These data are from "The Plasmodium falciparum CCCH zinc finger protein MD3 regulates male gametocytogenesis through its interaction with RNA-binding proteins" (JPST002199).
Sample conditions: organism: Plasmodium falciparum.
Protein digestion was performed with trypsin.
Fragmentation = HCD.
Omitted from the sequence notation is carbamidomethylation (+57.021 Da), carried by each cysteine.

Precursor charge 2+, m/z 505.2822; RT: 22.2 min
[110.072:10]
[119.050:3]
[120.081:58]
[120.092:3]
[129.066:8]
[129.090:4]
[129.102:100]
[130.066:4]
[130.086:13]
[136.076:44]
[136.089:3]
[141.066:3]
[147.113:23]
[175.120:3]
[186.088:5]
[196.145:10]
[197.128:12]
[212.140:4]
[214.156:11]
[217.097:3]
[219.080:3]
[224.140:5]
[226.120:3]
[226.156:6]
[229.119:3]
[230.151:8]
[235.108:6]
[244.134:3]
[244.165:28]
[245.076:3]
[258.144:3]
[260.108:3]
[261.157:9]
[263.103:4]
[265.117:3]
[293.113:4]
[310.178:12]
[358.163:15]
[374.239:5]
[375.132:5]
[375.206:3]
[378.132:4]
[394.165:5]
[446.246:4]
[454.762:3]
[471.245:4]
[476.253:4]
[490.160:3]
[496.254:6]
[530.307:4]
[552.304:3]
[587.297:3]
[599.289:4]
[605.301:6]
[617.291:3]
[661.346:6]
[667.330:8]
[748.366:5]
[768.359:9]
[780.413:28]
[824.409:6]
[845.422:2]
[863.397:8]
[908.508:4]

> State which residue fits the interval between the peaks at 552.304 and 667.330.
The two peaks differ by 115.026; this matches aspartate (D), residue mass 115.027.

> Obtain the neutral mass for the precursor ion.
Evaluating 2 × (m/z − 1.00728) gives 1008.550 Da.

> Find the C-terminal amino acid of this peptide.
The residue is lysine (K).

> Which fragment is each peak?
[(147.113, "y1"), (310.178, "y2"), (552.304, "y4"), (667.330, "y5"), (780.413, "y6"), (908.508, "y7"), (454.762, "y7^2"), (230.151, "b2"), (587.297, "b5"), (129.102, "y1-H2O"), (130.086, "y1-NH3"), (446.246, "y7-NH3^2"), (212.140, "b2-H2O"), (358.163, "internal LDE"), (471.245, "internal LDEL"), (136.076, "imm(Y)")]

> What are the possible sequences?
  TKLDELYK [99%]

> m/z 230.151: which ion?
The ion b2 gives the peak at m/z 230.151; it corresponds to the first 2 residues (TK), charge 1+.